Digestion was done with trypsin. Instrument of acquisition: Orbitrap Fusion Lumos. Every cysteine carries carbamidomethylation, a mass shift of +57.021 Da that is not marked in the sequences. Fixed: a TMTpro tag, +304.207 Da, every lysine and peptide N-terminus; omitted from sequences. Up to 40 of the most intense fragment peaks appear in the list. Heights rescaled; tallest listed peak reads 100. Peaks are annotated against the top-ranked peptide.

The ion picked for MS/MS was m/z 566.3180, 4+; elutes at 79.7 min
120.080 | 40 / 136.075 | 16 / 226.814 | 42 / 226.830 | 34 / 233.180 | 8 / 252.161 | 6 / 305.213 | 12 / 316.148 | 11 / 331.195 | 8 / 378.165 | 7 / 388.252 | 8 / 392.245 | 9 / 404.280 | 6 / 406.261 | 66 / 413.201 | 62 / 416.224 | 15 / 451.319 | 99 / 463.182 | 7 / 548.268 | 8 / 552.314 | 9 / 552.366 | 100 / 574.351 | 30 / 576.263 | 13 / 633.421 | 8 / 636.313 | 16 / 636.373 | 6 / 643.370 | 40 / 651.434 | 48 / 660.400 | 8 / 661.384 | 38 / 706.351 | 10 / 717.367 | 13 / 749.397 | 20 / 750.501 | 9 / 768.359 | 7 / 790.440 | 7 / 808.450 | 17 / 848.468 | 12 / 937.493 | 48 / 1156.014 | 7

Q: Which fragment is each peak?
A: 451.319 y1 +K | 552.366 y2 +T | 651.434 y3 +V | 750.501 y4 +V | 406.261 b1 +T | 574.351 b3 +PA | 661.384 b4 +S | 808.450 b5 +F | 937.493 b6 +E | 633.421 y3-H2O | 643.370 b4-H2O | 790.440 b5-H2O | 316.148 SID internal | 378.165 DYV internal | 413.201 PSID internal | 576.263 PSIDY internal | 120.080 Imm-F | 136.075 Imm-Y | 305.213 cleaved tag

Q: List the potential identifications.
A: TPASFEPSIDYVVTK
Posterior probability: 99%